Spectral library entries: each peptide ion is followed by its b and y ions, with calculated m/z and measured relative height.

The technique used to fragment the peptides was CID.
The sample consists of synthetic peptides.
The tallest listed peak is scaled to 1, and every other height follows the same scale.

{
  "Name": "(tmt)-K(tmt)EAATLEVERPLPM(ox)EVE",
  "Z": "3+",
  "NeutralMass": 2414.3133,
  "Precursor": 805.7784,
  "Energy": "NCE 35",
  "mass_to_charge": [294.218,358.739,394.258,429.776,480.300,536.842,587.428,601.363,607.808,620.260,650.897,715.419,716.471,787.508,793.469,814.914,830.396,898.538,986.498,1020.582,1085.103,1115.540,1134.637,1201.719,1214.609,1343.651],
  "intensity": [0.03,0.15,0.03,0.05,0.10,0.15,0.07,0.17,0.10,0.20,0.10,0.25,0.05,0.05,0.25,0.05,0.05,1.00,0.05,0.07,0.50,0.05,0.10,0.03,0.05,0.03],
  "assignment": ["b1^2","b2^2","b3^2","b4^2","b5^2","b6^2","b1","b7^2","y10^2","y5","b8^2","b9^2","b2","b3","b10^2","y14^2","y7","b12^2","y8","b14^2","b15^2","y9","b16^2","b7","y10","y11"]
}

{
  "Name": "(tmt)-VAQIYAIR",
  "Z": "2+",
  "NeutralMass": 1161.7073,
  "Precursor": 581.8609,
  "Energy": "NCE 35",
  "mass_to_charge": [175.119,288.203,329.239,359.240,400.276,417.745,522.303,528.334,635.388,641.418,763.446,804.482,834.483,875.519,988.603],
  "intensity": [0.21,0.04,0.40,0.05,0.16,0.01,0.13,0.37,0.13,0.72,0.20,0.49,1.00,0.89,0.47],
  "assignment": ["y1","y2","b1","y3","b2","y7^2","y4","b3","y5","b4","y6","b5","y7","b6","b7"]
}

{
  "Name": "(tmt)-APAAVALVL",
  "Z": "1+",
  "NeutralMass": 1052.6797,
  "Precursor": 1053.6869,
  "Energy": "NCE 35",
  "mass_to_charge": [301.207,469.297,540.334,639.403,710.440,753.487,823.524,922.592],
  "intensity": [0.01,0.04,0.12,0.21,0.29,0.05,0.70,1.00],
  "assignment": ["b1","b3","b4","b5","b6","y8","b7","b8"]
}

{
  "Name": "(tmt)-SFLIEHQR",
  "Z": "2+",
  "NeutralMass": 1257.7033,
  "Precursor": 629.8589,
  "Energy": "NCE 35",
  "mass_to_charge": [303.178,317.202,341.685,440.236,464.271,471.761,478.774,542.803,569.279,577.355,682.363,690.439,795.447,819.481,942.516,956.540,1084.599],
  "intensity": [0.07,0.14,0.02,0.92,0.22,0.02,0.17,0.25,0.18,0.40,0.21,0.32,0.19,1.00,0.21,0.21,0.21],
  "assignment": ["y2","b1","y5^2","y3","b2","y7^2","b6^2","b7^2","y4","b3","y5","b4","y6","b5","y7","b6","b7"]
}

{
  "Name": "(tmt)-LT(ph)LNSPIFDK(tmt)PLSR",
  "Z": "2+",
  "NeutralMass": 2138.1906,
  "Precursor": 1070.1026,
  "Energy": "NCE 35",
  "mass_to_charge": [343.254,472.288,524.268,637.352,751.395,751.930,808.472,829.546,838.427,882.989,898.979,935.480,939.531,944.573,983.047,1048.564,1091.641,1195.633,1204.725,1301.778,1310.660,1388.810,1502.853,1615.937,1667.917],
  "intensity": [0.03,0.06,0.03,0.02,0.06,0.01,0.05,1.00,0.02,0.04,0.01,0.01,0.04,0.06,0.02,0.04,0.04,0.03,0.01,0.20,0.38,0.10,0.09,0.15,0.03],
  "assignment": ["b1","y4","b2","b3","b4","y11^2","y12^2","y5","b5","b11^2","y13^2","b6","b12^2","y6","b13^2","b7","y7","b8","y8","y9","b9","y10","y11","y12","b10"]
}

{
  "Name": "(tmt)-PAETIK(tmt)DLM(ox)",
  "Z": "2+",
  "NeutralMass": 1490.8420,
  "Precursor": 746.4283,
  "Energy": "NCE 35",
  "mass_to_charge": [527.303,549.850,607.363,663.905,965.554],
  "intensity": [0.12,0.06,1.00,0.62,0.06],
  "assignment": ["b3","b6^2","b7^2","b8^2","y6"]
}

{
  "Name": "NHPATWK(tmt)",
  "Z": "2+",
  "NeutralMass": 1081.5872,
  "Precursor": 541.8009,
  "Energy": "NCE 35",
  "mass_to_charge": [252.109,349.162,376.276,416.250,420.199,484.779,521.247,562.355,663.403,707.326,734.440,831.493],
  "intensity": [0.38,0.01,0.09,0.12,0.02,0.07,0.05,0.09,0.08,0.02,0.04,1.00],
  "assignment": ["b2","b3","y1","y5^2","b4","y6^2","b5","y2","y3","b6","y4","y5"]
}

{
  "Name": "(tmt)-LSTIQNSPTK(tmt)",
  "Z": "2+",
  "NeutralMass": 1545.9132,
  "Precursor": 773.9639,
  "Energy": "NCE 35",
  "mass_to_charge": [343.254,376.276,430.286,477.323,531.334,574.376,602.840,644.418,661.408,886.520,903.510,973.552,1016.594,1117.641,1171.652,1204.673],
  "intensity": [0.34,0.30,0.24,0.07,0.47,1.00,0.02,0.60,0.56,0.64,0.47,0.49,0.25,0.20,0.12,0.48],
  "assignment": ["b1","y1","b2","y2","b3","y3","y9^2","b4","y4","b6","y6","b7","y7","y8","b9","y9"]
}

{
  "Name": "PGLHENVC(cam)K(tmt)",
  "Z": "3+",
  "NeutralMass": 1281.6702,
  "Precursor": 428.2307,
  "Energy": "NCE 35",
  "mass_to_charge": [155.081,203.116,267.637,268.166,318.191,324.659,374.193,375.212,376.276,405.224,439.734,454.208,508.263,534.267,536.306,564.805,593.316,635.375,648.310,747.378,749.418],
  "intensity": [0.01,0.02,0.05,0.25,0.14,0.40,0.55,0.12,0.66,0.17,0.03,0.13,0.06,0.09,1.00,0.09,0.23,0.08,0.15,0.13,0.03],
  "assignment": ["b2","b4^2","b5^2","b3","y3^2","b6^2","b7^2","y4^2","y1","b4","y5^2","b8^2","y6^2","b5","y2","y7^2","y8^2","y3","b6","b7","y4"]
}

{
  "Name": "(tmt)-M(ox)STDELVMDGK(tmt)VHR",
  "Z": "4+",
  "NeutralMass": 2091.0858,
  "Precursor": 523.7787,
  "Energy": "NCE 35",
  "mass_to_charge": [175.119,275.847,312.178,357.869,377.206,384.756,390.892,411.246,413.266,428.587,464.238,470.780,471.601,509.943,536.300,543.626,565.285,572.636,585.834,639.999,642.376,680.312,706.898,764.411,809.355,890.965,922.439,1021.507],
  "intensity": [0.10,0.08,0.02,0.07,0.03,0.02,0.14,0.04,0.21,0.09,0.03,0.35,0.08,0.13,1.00,0.02,0.06,0.02,0.82,0.04,0.20,0.06,0.23,0.07,0.28,0.08,0.17,0.02],
  "assignment": ["y1","y5^3","y2","y7^3","b1","y4^2","y8^3","y3","y5^2","y9^3","b2","y6^2","y10^3","y11^3","y7^2","y12^3","b3","y13^3","y8^2","b13^3","y9^2","b4","y10^2","y11^2","b5","b12^2","b6","b7"]
}

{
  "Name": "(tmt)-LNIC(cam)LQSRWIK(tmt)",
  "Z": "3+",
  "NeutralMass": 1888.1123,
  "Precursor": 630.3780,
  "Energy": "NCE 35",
  "mass_to_charge": [338.223,343.254,376.276,457.297,459.790,489.360,523.819,570.381,580.361,607.847,660.376,675.439,700.887,716.918,730.412,757.429,773.940,831.540,843.496,918.572,971.555,1058.587],
  "intensity": [0.04,0.27,1.00,0.38,0.12,0.62,0.12,0.38,0.15,0.96,0.31,0.92,0.35,0.31,0.50,0.46,0.88,0.12,0.31,0.04,0.19,0.08],
  "assignment": ["y3^2","b1","y1","b2","y5^2","y2","y6^2","b3","y7^2","b8^2","y8^2","y3","b9^2","y9^2","b4","b10^2","y10^2","y4","b5","y5","b6","b7"]
}